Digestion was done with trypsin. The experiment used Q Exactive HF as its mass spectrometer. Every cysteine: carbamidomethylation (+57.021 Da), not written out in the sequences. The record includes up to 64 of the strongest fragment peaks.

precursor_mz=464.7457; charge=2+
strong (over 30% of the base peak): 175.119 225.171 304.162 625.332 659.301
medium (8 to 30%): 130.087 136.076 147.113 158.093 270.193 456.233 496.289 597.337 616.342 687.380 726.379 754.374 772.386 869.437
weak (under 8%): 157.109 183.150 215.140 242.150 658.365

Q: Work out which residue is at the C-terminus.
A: Arginine, R.

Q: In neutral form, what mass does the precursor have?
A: Evaluating 2 × (m/z − 1.00728) gives 927.477 Da.

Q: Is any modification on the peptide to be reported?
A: Yes, it is modified: deamidation on Q6.

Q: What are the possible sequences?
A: RLPEEQ[Deamidated]R [very high, 99%]

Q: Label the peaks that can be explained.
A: {"y1 +R": 175.119, "y2 +Q[Deamidated]": 304.162, "y5 +PEE": 659.301, "y6 +L": 772.386, "b2 +RL": 270.193, "b4 +PE": 496.289, "b5 +E": 625.332, "b6 +Q[Deamidated]": 754.374, "y1-H2O": 157.109, "y1-NH3": 158.093, "a5": 597.337, "a6": 726.379, "precursor-NH3^2": 456.233}

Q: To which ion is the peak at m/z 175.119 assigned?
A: m/z 175.119 is assigned as y1, that is, the last residue (R), charge 1+.

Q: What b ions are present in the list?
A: b2, b4, b5 and b6.

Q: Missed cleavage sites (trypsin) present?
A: 1 skipped, after R1.

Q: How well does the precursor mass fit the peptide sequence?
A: That is an error of -0.6 ppm, since the calculated m/z is 464.7460.